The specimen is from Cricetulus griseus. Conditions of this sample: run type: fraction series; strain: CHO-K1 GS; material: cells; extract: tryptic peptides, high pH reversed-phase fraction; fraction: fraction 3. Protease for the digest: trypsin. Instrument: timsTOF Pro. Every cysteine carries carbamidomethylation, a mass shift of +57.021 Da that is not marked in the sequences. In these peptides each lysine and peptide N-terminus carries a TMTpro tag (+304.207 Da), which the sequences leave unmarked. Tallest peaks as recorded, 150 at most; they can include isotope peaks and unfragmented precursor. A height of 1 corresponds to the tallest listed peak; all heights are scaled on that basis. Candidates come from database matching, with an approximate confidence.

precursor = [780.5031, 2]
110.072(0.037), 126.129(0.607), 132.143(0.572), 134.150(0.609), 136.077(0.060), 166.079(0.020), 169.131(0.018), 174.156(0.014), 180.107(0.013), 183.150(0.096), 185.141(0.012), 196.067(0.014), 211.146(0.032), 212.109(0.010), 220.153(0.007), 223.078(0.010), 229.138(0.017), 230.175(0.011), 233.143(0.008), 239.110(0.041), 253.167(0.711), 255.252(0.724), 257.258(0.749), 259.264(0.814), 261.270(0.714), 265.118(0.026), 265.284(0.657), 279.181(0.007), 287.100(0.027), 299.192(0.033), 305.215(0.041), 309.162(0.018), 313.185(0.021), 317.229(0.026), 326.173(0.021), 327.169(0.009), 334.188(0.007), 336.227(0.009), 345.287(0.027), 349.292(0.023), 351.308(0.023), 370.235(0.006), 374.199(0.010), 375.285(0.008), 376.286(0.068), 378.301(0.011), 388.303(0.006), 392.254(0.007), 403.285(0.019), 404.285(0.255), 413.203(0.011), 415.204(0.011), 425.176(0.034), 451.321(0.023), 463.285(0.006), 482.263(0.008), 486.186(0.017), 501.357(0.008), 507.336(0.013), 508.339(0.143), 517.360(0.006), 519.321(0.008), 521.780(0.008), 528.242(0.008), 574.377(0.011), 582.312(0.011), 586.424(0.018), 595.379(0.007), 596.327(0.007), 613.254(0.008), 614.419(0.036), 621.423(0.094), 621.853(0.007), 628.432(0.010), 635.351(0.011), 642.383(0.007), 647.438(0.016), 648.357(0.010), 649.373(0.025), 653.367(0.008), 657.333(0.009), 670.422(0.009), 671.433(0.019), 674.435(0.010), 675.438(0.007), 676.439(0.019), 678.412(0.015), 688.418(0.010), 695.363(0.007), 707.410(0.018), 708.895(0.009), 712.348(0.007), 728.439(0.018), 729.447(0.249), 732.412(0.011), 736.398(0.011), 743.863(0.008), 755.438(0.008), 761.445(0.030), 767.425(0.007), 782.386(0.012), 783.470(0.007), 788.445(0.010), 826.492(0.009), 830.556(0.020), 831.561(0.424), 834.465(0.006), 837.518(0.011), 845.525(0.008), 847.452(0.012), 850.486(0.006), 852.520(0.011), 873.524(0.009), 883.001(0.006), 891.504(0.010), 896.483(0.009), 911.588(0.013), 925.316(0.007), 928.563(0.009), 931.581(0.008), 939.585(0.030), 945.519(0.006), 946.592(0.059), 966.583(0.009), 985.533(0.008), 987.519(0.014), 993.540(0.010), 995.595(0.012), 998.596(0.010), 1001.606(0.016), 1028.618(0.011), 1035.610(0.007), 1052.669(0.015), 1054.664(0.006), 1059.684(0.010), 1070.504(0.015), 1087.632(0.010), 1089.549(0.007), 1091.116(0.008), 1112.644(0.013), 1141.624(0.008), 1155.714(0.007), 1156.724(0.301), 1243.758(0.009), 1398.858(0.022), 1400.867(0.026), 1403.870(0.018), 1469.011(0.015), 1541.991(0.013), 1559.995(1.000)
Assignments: 451.321 (y1); 508.339 (y2); 621.423 (y3); 831.561 (y5); 946.592 (y6); 1059.684 (y7); 1156.724 (y8); 404.285 (b1); 614.419 (b3); 729.447 (b4); 826.492 (b5); 939.585 (b6); 1052.669 (b7); 376.286 (a1); 586.424 (a3); 911.588 (a6); 1559.995 (precursor); 326.173 (int(PLD)); 305.215 (intact tag); 126.129 (reporter ion); 132.143 (reporter ion); 134.150 (reporter ion)
Candidate: VPLDPLIGK (confidence 0.99)
Modifications: only the fixed ones | Molecular formula: C61[13C]14H128N12[15N]4O18 | Calculated mass: 1558.9944 Da | Measured neutral mass: 1558.992 Da | Stretches of unproven order: none